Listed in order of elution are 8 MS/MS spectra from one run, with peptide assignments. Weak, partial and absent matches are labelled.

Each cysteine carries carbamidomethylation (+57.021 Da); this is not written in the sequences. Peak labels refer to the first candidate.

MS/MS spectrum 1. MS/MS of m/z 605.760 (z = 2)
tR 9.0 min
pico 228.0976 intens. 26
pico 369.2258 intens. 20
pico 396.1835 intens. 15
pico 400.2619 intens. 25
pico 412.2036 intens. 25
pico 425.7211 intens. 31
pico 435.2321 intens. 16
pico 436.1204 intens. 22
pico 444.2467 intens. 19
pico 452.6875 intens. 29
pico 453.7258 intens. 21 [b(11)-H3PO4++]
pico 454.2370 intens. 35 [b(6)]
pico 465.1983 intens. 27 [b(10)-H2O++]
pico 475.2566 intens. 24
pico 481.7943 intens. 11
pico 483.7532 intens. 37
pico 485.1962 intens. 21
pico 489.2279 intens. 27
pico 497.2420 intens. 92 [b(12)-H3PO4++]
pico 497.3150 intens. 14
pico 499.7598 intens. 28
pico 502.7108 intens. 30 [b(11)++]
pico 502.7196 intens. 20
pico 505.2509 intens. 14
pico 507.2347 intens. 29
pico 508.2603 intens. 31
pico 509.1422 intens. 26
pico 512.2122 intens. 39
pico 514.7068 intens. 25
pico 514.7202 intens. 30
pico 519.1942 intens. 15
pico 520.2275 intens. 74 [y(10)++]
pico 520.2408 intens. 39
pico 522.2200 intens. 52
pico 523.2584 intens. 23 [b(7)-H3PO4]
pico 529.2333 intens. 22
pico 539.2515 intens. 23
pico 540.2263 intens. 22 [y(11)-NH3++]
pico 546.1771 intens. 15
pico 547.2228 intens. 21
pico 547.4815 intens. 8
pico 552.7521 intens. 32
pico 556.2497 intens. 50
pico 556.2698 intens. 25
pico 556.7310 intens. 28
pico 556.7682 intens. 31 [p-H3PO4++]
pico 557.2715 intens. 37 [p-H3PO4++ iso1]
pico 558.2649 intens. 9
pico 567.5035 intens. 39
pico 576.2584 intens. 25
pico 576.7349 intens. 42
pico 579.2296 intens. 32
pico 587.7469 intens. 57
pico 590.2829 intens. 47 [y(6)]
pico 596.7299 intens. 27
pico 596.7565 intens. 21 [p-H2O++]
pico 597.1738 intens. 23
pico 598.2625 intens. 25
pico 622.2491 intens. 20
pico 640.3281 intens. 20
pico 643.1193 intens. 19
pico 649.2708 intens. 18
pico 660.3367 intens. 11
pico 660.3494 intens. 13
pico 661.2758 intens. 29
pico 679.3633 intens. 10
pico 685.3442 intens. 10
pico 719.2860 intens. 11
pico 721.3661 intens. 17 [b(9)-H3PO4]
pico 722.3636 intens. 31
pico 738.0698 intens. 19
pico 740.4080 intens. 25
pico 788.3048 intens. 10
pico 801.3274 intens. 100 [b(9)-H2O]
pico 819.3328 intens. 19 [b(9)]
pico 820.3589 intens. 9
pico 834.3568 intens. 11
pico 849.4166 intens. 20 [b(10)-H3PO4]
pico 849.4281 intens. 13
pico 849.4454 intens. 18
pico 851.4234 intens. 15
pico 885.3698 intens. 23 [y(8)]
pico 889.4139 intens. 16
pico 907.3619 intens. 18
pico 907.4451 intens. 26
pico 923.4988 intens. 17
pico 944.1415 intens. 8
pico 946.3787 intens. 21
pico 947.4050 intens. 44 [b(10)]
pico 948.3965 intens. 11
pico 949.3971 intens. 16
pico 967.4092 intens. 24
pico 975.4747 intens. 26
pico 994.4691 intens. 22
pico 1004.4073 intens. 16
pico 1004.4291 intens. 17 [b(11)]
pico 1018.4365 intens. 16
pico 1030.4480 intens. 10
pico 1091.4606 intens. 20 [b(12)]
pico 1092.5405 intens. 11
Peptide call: GGGPGKS[+79.9663]PTQGST - 99%
Modifications: phosphorylation on S7
Calculated monoisotopic mass: 1209.5027 Da
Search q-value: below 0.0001
Source protein: Mitotic-spindle organizing protein 2A (MZT2A, Q6P582)
Taxon: Homo sapiens

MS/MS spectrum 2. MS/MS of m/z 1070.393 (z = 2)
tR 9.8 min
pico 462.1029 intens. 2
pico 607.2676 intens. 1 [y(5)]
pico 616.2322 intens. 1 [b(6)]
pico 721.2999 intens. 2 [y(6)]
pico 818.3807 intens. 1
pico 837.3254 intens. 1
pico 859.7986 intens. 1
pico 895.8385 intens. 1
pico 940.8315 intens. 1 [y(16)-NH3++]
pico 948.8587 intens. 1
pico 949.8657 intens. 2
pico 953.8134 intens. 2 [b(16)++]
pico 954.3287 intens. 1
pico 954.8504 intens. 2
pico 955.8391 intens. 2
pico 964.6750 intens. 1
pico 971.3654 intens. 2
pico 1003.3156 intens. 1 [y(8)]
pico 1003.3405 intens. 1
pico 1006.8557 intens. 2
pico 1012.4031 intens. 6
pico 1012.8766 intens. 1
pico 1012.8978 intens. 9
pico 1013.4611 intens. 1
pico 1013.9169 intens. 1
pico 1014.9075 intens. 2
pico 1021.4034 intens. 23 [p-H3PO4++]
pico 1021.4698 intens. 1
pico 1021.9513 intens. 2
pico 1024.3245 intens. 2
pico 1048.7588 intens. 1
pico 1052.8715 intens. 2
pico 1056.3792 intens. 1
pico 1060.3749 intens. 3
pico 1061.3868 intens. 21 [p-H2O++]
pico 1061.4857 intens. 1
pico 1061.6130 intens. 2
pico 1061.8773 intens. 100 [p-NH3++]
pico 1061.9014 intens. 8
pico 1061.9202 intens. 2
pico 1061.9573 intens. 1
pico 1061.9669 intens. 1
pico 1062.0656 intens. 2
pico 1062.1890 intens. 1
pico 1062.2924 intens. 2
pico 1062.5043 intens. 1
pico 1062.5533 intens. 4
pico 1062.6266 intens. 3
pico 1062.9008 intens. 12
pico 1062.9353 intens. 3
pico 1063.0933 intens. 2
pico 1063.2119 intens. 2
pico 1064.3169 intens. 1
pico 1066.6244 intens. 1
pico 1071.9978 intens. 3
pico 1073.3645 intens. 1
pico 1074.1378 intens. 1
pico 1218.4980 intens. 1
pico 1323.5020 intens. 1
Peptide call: QNGSNDSDRYS[+79.9663]DNEEDSK - 35%; alternatively QNGSNDSDRY[+79.9663]SDNEEDSK - 30%; alternatively QNGSNDS[+79.9663]DRYSDNEEDSK - 15%; alternatively QNGS[+79.9663]NDSDRYSDNEEDSK - 5%
Source protein: Lamina-associated polypeptide 2, isoforms beta/gamma (TMPO, P42167)
Taxon: Homo sapiens

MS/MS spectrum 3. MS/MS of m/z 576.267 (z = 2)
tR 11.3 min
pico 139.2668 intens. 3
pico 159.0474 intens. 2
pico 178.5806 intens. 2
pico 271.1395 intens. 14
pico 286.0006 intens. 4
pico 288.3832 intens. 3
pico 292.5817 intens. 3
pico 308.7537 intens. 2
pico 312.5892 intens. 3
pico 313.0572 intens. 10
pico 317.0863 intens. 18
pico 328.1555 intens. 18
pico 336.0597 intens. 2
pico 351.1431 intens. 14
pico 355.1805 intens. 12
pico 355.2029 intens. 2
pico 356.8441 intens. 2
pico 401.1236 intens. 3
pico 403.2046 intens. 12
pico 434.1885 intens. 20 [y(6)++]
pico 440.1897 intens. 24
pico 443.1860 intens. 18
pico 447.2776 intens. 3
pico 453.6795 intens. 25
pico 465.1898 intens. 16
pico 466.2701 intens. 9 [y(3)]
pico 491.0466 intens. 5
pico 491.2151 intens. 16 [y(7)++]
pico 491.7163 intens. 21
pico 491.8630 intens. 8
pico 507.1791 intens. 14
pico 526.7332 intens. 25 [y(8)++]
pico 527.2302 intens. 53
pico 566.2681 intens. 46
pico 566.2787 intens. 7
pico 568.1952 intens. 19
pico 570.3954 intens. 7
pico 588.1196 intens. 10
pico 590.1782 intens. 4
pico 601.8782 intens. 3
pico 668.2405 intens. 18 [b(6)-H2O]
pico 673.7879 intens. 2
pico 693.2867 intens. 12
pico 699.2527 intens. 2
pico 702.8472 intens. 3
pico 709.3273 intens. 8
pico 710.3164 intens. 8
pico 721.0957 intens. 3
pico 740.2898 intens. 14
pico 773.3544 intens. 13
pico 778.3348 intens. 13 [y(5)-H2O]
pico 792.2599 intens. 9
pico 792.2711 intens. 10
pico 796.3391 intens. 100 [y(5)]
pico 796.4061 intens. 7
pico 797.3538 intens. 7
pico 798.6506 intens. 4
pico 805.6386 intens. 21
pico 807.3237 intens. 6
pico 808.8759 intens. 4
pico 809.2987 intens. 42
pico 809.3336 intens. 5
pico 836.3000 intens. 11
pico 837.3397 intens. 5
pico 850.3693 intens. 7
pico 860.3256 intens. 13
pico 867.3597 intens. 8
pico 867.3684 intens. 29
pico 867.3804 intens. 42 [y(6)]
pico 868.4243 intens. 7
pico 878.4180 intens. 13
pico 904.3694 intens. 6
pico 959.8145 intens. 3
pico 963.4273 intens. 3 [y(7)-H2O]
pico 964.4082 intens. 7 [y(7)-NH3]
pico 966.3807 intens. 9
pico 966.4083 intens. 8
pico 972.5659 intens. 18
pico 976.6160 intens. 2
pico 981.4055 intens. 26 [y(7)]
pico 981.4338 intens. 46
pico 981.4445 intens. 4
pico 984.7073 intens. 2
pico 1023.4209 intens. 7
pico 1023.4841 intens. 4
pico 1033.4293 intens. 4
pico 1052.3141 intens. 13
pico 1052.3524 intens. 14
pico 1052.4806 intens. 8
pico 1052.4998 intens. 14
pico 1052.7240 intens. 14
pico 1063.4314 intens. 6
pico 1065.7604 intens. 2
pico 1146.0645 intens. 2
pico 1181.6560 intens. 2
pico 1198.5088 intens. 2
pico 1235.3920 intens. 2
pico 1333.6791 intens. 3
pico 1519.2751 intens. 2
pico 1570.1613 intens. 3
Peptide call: VANASY[+79.9663]YRK - 60%; alternatively VANASYY[+79.9663]RK - 25%
Source protein: U2 snRNP-associated SURP motif-containing protein (U2SURP, O15042)
Taxon: Homo sapiens

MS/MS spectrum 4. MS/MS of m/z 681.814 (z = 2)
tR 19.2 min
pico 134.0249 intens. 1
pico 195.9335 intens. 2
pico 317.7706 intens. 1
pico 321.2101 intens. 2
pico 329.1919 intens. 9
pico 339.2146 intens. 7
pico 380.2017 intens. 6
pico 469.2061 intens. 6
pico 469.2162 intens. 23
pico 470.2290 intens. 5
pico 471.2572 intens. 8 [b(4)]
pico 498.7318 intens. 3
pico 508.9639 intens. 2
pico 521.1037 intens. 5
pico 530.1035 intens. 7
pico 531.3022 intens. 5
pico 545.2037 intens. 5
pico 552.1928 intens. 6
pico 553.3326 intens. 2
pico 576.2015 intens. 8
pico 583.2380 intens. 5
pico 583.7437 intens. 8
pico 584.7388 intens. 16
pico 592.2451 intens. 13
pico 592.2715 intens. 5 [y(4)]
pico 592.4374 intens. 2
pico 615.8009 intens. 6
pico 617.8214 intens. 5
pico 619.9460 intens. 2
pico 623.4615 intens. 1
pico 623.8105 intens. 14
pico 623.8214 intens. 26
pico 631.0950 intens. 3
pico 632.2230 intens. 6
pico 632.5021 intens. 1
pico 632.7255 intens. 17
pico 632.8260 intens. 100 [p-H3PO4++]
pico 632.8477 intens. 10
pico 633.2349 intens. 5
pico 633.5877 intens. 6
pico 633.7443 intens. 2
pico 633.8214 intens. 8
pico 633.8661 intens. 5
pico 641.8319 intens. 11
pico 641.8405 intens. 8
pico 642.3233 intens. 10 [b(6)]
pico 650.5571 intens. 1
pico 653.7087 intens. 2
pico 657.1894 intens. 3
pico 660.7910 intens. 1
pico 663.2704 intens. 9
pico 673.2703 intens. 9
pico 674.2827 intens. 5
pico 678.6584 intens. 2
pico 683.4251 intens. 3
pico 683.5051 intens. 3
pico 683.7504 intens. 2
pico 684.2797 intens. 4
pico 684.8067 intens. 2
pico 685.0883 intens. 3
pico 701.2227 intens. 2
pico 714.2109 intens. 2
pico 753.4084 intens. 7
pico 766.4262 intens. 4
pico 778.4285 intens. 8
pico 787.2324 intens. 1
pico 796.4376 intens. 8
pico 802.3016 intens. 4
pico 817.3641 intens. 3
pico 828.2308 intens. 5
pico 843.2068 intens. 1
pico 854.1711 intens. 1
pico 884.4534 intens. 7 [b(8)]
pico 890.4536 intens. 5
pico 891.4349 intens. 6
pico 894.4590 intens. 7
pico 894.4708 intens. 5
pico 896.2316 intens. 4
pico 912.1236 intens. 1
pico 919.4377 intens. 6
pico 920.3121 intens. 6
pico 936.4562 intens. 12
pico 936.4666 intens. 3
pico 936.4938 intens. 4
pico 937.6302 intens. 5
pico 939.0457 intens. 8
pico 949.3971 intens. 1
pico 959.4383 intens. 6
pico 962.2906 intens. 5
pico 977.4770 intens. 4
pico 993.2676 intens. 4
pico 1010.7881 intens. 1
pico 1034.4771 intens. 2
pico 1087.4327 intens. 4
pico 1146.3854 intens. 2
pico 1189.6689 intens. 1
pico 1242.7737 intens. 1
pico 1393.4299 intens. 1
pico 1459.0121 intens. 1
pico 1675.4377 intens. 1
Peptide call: LQTQNGELS[+79.9663]HR - 45%

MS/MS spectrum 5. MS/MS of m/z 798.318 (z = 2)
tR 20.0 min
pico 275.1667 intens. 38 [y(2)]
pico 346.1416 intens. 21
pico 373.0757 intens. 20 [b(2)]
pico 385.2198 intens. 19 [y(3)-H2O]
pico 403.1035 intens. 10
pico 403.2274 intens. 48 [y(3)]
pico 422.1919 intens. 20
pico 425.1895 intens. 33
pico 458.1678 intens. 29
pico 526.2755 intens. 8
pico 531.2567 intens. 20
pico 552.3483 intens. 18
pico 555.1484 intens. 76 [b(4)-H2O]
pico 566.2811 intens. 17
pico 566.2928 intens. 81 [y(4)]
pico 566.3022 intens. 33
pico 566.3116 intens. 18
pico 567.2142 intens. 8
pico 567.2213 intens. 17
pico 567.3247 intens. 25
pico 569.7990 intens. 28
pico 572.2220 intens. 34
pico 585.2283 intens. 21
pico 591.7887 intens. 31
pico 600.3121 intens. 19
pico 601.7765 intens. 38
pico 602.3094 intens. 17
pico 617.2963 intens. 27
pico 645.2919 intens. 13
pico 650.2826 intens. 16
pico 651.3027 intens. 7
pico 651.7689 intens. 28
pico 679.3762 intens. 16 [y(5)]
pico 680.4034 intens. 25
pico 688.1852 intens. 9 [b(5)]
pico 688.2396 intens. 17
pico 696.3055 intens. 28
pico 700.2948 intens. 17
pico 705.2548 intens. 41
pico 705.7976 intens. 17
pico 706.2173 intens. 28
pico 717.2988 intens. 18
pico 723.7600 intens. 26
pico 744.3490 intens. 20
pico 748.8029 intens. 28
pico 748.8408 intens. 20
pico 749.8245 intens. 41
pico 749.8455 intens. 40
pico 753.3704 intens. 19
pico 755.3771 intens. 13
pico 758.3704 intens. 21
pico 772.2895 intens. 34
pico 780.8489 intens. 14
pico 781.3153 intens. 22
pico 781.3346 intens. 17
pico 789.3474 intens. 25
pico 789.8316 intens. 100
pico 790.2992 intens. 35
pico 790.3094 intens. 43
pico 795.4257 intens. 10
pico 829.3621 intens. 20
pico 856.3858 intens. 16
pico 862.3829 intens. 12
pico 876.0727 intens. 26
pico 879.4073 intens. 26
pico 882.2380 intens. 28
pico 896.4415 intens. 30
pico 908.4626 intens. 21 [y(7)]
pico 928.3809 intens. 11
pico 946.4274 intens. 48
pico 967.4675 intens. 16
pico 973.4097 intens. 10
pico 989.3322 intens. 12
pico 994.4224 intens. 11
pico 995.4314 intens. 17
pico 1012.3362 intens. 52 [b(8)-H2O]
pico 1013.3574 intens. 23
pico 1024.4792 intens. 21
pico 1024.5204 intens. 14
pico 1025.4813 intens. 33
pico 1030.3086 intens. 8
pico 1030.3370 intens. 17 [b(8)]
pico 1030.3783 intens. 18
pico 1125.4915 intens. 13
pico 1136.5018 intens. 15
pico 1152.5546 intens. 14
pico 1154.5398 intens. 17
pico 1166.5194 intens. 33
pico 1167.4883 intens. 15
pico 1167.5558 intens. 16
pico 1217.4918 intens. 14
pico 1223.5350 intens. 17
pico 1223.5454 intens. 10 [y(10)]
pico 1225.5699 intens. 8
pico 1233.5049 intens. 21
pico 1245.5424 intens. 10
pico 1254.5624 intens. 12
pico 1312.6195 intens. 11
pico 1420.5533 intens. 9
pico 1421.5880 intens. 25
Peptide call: EY[+79.9663]AEDDNIYQQK - 99%
Modifications: phosphorylation on Y2
Calculated monoisotopic mass: 1594.6188 Da
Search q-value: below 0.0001
Source protein: Ubiquitin thioesterase OTUB1 (OTUB1, Q96FW1)
Taxon: Homo sapiens

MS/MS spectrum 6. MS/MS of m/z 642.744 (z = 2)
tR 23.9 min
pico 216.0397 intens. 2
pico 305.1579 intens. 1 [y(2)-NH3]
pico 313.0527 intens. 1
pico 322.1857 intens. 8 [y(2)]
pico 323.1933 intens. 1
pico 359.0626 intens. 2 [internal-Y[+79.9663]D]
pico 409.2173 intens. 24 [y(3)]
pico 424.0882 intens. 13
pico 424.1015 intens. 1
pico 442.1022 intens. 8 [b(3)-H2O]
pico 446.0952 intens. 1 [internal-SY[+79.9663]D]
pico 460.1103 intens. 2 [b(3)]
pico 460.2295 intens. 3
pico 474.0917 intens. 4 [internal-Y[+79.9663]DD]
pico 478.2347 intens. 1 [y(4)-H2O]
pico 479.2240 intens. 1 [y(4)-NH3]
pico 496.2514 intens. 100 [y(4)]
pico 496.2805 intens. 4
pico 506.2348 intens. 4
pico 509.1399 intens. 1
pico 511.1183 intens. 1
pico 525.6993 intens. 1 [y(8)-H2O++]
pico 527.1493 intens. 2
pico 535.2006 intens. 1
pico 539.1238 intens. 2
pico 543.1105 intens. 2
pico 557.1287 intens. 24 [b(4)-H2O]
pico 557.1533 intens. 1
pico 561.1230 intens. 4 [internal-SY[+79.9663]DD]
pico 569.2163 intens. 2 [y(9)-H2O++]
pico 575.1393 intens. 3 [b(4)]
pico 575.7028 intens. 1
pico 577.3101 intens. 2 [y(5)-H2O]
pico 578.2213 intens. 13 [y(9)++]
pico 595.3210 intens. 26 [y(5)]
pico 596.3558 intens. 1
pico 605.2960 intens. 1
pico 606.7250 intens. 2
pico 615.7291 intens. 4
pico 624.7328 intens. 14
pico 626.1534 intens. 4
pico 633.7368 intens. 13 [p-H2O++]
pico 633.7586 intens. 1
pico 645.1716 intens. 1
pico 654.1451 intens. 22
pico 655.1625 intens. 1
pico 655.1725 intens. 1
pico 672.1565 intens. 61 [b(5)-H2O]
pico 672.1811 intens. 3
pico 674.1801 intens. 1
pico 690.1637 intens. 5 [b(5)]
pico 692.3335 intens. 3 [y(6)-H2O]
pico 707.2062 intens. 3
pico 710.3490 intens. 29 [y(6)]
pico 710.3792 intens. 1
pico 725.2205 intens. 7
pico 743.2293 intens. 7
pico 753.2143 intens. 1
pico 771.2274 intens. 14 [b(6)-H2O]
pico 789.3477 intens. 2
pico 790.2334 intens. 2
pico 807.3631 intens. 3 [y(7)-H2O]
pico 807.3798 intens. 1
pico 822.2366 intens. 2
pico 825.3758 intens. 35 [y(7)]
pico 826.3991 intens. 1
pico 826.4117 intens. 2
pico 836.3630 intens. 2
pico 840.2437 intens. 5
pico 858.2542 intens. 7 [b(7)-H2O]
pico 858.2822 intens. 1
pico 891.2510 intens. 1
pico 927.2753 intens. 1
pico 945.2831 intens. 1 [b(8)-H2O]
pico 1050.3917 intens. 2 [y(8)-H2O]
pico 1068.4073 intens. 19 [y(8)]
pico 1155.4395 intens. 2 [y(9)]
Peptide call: ESY[+79.9663]DDVSSFR - 99%
Modifications: phosphorylation on Y3
Calculated monoisotopic mass: 1283.4707 Da
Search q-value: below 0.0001
Source protein: Probable rRNA-processing protein EBP2 (EBNA1BP2, Q99848)
Taxon: Homo sapiens

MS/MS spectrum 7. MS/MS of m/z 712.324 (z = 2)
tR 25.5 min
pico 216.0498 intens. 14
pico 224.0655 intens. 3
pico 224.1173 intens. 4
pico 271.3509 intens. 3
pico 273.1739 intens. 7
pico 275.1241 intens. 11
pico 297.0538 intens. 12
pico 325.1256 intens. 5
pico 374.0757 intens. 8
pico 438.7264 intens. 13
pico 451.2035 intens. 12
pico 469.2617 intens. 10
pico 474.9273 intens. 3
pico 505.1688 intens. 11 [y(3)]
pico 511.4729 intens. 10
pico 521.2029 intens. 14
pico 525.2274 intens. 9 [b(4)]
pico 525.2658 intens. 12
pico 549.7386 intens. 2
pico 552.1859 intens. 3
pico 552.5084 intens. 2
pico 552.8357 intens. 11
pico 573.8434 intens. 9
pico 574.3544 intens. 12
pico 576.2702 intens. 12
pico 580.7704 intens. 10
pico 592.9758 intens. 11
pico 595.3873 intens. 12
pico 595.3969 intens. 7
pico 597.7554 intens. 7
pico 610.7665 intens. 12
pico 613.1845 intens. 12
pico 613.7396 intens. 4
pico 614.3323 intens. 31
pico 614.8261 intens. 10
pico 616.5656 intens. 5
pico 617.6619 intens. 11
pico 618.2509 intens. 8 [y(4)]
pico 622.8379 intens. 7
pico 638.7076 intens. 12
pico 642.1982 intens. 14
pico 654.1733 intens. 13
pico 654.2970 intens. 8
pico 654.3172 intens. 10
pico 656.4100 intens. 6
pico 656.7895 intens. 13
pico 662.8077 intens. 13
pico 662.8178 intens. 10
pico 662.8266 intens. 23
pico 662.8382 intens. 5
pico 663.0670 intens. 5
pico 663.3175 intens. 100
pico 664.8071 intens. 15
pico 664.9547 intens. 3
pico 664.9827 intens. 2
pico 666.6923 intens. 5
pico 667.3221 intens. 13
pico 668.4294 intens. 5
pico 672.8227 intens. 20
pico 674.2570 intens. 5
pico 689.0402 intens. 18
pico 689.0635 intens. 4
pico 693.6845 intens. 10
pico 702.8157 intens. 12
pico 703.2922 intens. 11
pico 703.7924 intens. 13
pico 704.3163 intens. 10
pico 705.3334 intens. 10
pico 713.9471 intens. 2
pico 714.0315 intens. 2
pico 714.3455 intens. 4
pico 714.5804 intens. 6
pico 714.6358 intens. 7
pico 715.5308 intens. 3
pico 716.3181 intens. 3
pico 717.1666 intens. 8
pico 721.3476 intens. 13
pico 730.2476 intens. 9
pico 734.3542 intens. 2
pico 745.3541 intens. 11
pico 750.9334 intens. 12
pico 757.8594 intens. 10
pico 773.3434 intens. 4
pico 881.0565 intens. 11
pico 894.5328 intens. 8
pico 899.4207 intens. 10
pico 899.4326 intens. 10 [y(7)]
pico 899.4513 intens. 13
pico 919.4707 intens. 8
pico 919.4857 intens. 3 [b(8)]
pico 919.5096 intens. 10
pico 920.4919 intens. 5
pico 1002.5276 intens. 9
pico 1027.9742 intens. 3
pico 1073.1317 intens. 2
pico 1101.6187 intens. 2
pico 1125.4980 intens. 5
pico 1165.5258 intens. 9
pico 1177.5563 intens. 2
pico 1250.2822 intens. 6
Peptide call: LCNHPALIY[+79.9663]DK - 90%
Modifications: phosphorylation on Y9
Calculated monoisotopic mass: 1422.6367 Da
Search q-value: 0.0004
Source protein: DNA repair and recombination protein RAD54-like (RAD54L, Q92698)
Taxon: Homo sapiens

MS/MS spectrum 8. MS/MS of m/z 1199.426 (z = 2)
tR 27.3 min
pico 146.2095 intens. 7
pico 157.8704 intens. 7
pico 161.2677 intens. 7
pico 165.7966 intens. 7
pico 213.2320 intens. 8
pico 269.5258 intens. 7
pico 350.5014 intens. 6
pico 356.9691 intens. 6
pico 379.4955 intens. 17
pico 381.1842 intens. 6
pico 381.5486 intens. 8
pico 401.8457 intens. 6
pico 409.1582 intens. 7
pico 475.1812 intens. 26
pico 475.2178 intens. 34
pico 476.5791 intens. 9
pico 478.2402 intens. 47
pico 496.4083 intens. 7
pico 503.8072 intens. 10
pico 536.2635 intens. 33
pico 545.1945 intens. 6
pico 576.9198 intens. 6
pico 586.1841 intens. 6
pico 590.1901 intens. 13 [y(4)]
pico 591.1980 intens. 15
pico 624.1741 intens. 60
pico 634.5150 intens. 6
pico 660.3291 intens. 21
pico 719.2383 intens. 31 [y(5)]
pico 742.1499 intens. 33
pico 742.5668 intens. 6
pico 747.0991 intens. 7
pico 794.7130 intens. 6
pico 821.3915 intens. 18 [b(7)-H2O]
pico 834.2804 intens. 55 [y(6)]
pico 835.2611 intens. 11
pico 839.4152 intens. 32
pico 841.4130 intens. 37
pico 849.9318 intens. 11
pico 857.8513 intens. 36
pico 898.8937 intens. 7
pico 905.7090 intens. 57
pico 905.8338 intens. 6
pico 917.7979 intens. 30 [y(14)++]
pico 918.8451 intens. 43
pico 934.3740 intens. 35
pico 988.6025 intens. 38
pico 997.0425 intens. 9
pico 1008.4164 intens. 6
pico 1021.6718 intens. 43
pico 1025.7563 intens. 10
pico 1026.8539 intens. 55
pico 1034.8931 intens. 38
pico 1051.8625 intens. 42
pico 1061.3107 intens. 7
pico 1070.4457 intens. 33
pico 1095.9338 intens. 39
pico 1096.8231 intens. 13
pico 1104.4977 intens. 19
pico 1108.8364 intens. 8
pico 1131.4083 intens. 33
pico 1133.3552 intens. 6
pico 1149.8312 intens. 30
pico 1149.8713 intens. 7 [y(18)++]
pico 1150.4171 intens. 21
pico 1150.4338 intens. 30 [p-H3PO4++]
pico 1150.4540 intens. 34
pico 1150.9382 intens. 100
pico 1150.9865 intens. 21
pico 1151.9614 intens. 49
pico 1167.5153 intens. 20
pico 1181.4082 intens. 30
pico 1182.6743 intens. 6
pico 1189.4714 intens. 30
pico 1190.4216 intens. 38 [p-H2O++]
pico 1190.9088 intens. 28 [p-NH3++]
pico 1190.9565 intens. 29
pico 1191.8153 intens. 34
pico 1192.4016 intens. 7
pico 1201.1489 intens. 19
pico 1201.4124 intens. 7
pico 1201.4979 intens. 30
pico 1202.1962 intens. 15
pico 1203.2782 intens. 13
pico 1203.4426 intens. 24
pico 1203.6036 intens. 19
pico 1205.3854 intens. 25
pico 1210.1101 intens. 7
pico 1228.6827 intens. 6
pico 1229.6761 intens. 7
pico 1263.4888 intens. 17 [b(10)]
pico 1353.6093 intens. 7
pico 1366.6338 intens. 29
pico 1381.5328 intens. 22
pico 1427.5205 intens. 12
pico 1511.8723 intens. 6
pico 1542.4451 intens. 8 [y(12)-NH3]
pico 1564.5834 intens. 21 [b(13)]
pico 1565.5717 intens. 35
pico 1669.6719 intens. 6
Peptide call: VVDYSQFQES[+79.9663]DDADEDY[+79.9663]GR - 75%; alternatively VVDY[+79.9663]SQFQESDDADEDY[+79.9663]GR - 10%
Source protein: Nuclear ubiquitous casein and cyclin-dependent kinase substrate 1 (NUCKS1, Q9H1E3)
Taxon: Homo sapiens

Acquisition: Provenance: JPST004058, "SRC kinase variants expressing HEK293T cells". The sample was sourced from Homo sapiens. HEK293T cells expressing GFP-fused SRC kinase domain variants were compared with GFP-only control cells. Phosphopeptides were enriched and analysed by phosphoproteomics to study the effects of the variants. Sample conditions: strain: HEK293T; material: cell lysate; extract: TiO2 phosphopeptide enrichment. The sample was digested using trypsin.